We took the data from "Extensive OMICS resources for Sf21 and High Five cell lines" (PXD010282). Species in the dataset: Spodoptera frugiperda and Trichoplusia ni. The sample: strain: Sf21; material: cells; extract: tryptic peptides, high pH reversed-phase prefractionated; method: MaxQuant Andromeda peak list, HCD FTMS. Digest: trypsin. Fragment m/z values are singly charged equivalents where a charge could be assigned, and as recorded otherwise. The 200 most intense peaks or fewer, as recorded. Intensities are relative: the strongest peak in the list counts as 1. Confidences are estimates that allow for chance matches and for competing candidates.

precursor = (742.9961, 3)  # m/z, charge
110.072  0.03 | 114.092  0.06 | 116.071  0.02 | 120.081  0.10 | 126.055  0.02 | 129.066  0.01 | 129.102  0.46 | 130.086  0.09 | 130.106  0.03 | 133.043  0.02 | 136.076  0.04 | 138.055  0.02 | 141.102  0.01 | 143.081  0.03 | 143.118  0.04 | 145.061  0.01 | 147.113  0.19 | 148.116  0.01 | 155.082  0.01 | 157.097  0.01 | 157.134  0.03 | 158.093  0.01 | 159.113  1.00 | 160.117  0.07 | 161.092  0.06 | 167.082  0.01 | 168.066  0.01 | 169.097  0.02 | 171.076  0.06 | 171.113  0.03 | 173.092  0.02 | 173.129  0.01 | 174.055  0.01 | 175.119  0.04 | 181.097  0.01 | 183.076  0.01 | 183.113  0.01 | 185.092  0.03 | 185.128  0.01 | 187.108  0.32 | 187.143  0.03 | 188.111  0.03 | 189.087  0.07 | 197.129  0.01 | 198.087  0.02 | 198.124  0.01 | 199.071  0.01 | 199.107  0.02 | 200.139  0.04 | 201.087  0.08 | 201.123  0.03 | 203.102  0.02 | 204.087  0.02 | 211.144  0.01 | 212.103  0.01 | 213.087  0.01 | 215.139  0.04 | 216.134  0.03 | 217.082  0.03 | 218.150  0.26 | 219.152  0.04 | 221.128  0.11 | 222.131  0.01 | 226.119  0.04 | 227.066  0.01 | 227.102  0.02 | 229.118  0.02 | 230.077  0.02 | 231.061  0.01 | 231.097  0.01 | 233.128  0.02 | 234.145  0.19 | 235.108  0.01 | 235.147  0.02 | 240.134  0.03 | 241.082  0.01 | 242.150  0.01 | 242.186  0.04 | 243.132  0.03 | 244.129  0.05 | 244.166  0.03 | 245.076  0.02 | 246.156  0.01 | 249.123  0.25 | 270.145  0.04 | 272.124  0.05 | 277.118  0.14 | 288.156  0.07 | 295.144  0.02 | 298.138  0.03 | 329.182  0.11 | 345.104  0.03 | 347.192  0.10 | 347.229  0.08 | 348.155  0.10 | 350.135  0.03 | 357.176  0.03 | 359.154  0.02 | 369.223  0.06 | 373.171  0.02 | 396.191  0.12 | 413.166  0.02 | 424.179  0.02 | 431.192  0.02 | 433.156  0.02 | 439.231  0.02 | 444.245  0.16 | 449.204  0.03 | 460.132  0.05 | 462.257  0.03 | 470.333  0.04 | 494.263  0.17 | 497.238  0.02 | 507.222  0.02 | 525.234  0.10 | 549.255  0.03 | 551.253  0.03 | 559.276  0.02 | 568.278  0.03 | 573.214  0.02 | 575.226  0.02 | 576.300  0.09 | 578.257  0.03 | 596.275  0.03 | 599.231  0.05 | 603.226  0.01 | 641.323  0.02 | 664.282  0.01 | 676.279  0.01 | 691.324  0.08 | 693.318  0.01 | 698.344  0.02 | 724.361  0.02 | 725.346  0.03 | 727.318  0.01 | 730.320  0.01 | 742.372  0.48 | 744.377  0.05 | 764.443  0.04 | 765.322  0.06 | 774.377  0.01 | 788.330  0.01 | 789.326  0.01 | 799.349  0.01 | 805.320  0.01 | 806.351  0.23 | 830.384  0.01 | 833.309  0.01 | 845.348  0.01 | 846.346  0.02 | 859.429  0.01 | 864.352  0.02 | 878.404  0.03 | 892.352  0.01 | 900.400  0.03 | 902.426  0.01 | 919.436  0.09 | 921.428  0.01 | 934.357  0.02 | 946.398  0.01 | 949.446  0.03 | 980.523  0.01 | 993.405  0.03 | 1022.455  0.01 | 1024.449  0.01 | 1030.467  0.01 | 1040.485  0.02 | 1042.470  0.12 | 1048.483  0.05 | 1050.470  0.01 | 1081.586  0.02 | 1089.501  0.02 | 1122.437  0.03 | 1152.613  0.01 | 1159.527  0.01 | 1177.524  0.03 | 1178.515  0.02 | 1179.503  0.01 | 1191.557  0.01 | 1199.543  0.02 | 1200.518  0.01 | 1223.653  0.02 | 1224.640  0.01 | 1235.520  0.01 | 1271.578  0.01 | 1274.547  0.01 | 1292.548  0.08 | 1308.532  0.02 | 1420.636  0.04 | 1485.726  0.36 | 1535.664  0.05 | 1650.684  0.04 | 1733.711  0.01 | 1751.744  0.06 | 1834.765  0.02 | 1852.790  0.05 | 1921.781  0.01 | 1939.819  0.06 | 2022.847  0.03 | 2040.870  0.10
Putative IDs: {"SVTSTTDDKDEEIDDNDLSK": "99%"}
Formula: C88H143N23O44 | Explained intensity: 48% | Cleavage: one end was not made by the enzyme | Order not shown by the fragments: S1-V2
Peaks accounted for: 129.10 y1-18; 130.09 y1-17; 130.11 y1-18 13C; 147.11 y1; 148.12 y1 13C; 159.11 a2; 160.12 a2 13C; 161.09 internal TS-28; 169.10 b2-18; 171.08 internal TS-18; 173.13 internal VT-28; 183.11 internal VT-18; 185.09 internal TT-18; 187.11 b2; 188.11 b2 13C; 189.09 internal TS; 199.07 internal TD-18; 201.12 internal VT; 203.10 internal TT; 215.14 internal EI-28; 216.13 y2-18; 217.08 internal TD; 227.07 internal DE-18; 229.12 internal ID; 230.08 internal DN; 231.06 internal DD; 234.15 y2; 235.15 y2 13C; 243.13 internal EI; 244.13 internal DK; 245.08 internal DE; 270.15 b3-18; 288.16 b3; 345.10 internal DDN; 347.23 y3; 357.18 b4-18; 359.15 internal DDK; 373.17 internal KDE; 433.16 internal TTDD; 444.25 y4-18; 460.13 internal DDND; 462.26 y4; 559.28 b6-18; 576.30 y5; 691.32 y6; 789.33 b8-18; 806.35 y7; 919.44 y8; 1030.47 y9-18; 1048.48 y9; 1177.52 y10; 1179.50 b11; 1274.55 y11-18; 1292.55 y11; 1308.53 b12; 1420.64 y12; 1535.66 y13; 1650.68 y14; 1751.74 y15; 1834.77 y16-18; 1852.79 y16; 1939.82 y17; 2022.85 y18-18; 2040.87 y18